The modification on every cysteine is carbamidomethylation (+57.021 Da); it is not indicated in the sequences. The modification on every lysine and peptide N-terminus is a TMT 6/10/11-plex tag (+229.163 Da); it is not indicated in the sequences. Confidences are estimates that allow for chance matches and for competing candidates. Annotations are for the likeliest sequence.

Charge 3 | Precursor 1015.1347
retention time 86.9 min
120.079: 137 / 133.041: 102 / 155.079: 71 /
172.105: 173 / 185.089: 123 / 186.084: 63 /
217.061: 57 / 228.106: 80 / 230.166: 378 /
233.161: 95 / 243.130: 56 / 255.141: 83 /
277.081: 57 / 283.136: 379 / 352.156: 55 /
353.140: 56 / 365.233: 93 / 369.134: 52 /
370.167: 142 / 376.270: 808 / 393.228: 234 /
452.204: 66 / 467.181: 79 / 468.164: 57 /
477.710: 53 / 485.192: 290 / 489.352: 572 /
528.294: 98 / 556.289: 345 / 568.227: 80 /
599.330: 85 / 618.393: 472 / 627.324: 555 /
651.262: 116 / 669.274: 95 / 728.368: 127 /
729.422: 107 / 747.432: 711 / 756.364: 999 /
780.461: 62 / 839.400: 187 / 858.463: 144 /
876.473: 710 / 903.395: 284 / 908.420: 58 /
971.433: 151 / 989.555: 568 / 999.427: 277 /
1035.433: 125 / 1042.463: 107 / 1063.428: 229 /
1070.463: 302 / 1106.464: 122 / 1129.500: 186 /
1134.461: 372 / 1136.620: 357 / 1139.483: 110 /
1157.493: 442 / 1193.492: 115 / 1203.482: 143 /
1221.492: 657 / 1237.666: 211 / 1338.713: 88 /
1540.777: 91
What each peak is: y1+ = 376.270 | y2+ = 489.352 | y3+ = 618.393 | y4+ = 747.432 | y5+ = 876.473 | y6+ = 989.555 | y7+ = 1136.620 | y8+ = 1237.666 | y9+ = 1338.713 | y11+ = 1540.777 | b1+ = 393.228 | b2+ = 556.289 | b3+ = 627.324 | b4+ = 756.364 | b5+ = 903.395 | b6+ = 1063.428 | b7+ = 1134.461 | b8+ = 1221.492 | y4-H2O+ = 729.422 | y5-H2O+ = 858.463 | b5-CH4SO+ = 839.400 | b6-CH4SO+ = 999.427 | b7-CH4SO+ = 1070.463 | b8-CH4SO+ = 1157.493 | b8-H2O+ = 1203.482 | a1+ = 365.233 | a2+ = 528.294 | a3+ = 599.330 | a4+ = 728.368 | a6+ = 1035.433 | a7+ = 1106.464 | a8+ = 1193.492 | internal PG = 155.079 | internal SP = 185.089 | internal GQ = 186.084 | internal LE = 243.130 | internal EM[Oxidation] = 277.081 | internal PGQ = 283.136 | internal SPGQ = 370.167 | internal PGQSD = 485.192 | imm(F) = 120.079 | imm(C(cam)) = 133.041 | whole tag = 230.166
Possible peptides: {"YYAEM[Oxidation]CASPGQSDTTFLEEELK": "99%"}
Mods: oxidation on M5; Calculated mass: 3042.4244 Da; Error: -13.8 ppm; Backbone bonds with an ion: 18 of 21; Protein: Glucose 1,6-bisphosphate synthase (Pgm2l1, Q8CAA7); Species: Mus musculus; Residues the ladder does not order: P9-Q11, S12-D13

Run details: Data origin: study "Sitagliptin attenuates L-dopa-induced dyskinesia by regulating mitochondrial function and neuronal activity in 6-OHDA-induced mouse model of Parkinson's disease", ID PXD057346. Species of origin: Mus musculus. Experimental condition: run type: fraction series; material: striatum; mixed conditions: vehicle + L-dopa and sitagliptin + L-dopa; fraction: fraction 05. The digest was prepared with trypsin. Mass spectrometer: Orbitrap Exploris 240. Fragmentation method: HCD.